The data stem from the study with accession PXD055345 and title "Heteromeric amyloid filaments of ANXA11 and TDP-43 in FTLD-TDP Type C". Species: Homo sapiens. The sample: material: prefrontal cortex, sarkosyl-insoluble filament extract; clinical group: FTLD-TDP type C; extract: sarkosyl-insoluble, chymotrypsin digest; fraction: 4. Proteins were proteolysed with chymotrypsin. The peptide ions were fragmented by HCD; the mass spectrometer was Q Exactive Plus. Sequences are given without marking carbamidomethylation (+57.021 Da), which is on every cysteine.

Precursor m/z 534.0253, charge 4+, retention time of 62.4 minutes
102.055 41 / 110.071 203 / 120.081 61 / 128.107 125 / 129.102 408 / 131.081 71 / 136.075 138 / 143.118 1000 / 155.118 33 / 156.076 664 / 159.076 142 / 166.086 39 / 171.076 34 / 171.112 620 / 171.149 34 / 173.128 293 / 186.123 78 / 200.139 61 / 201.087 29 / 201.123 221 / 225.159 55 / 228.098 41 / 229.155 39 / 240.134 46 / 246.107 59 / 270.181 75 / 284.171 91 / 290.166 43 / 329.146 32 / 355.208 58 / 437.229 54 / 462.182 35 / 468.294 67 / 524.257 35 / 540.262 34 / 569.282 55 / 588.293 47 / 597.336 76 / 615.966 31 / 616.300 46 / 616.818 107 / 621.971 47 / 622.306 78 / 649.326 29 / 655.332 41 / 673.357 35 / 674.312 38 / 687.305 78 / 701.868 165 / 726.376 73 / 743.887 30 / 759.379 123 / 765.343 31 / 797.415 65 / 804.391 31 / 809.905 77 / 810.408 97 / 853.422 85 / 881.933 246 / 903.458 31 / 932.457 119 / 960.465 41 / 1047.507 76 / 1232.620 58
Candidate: AVVTGSTDGIGKSYAEELAKH
Probability correct: 0.99
Modified residues: none
Precursor mass error: -1.3 ppm
Matched intensity: 80%
Bonds covered: 17 of 20
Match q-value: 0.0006
Protein's organism: Homo sapiens
Cleavage: one end was not made by the enzyme
Residues the ladder does not order: A1-V2, G11-K12, S13-Y14
Fragment matches: 143.118 (a2) | 156.076 (y1) | 171.112 (b2) | 173.128 (int. VT-CO) | 881.933 (y17++) | 201.123 (int. VT) | 110.071 (Imm-H) | 701.868 (y13++) | 159.076 (int. TG) | 136.075 (Imm-Y) | 759.379 (y14++) | 932.457 (y18++) | 616.818 (y11++) | 810.408 (y15++ iso1) | 284.171 (y2) | 853.422 (y16++) | 622.306 (y18+++ iso1) | 186.123 (int. GK) | 809.905 (y15++) | 597.336 (y5) | 1047.507 (y9) | 270.181 (b3) | 726.376 (y6) | 131.081 (int. TG-CO) | 468.294 (y4) | 797.415 (y7) | 200.139 (int. AK) | 246.107 (int. TGS) | 355.208 (y3) | 1232.620 (y11) | 569.282 (y16+++) | 621.971 (y18+++) | 588.293 (y17+++) | 290.166 (y5-H2O++) | 228.098 (int. TGS-H2O) | 102.055 (Imm-E) | 524.257 (y9++) | 673.357 (y12++) | 201.087 (int. AE)